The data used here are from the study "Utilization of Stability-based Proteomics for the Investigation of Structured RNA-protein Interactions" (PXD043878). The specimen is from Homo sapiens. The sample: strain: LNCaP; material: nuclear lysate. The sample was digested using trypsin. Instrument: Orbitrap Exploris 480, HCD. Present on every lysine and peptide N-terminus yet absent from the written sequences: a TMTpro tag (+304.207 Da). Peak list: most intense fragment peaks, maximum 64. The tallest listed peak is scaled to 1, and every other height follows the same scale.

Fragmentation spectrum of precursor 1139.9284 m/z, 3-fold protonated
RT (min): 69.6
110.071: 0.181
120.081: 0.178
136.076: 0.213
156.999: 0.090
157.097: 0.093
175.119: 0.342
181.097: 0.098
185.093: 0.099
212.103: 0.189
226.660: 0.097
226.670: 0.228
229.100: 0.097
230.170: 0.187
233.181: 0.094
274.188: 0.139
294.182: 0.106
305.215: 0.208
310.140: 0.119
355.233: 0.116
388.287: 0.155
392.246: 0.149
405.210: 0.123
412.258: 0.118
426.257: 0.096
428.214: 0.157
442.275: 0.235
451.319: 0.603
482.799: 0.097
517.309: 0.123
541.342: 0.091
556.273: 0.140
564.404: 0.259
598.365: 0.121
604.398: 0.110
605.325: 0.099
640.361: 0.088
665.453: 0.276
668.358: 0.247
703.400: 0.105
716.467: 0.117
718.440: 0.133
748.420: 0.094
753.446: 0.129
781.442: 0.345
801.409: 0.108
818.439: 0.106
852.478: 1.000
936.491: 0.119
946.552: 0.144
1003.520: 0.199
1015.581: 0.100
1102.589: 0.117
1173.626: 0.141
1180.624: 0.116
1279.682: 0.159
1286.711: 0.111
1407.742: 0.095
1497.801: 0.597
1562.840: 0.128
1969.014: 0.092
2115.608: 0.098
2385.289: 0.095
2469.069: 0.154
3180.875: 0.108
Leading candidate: ESFLAPSSGVQPTLAMPNIAVGQNVTVTER
Confidence: 0.98
Mods: only the fixed ones | Matched intensity: 44% | Backbone bonds with an ion: 15 of 29 | Protein: Desmoglein-2 (DSG2, Q14126) | Protein positions: 1020-1049 | Taxon: Homo sapiens | Neutral mass: 3416.763 Da | Order not fixed by the main ion series: E1-F3, P6-G9, P12-M16, P17-N18, G22-Q23, N24-V25, T26-V27, T28-E29
Peak annotations:
120.081 → immonium F
175.119 → y1
305.215 → tag ion
405.210 → y3
428.214 → int. PSSGV
556.273 → int. PSSGVQ
605.325 → y5
640.361 → a3
668.358 → b3
753.446 → a4
781.442 → b4
801.409 → y7-NH3
818.439 → y7
852.478 → b5
1003.520 → y9
1102.589 → y10
1173.626 → y11
1180.624 → b9
1279.682 → b10
1286.711 → y12
1407.742 → b11
1497.801 → y14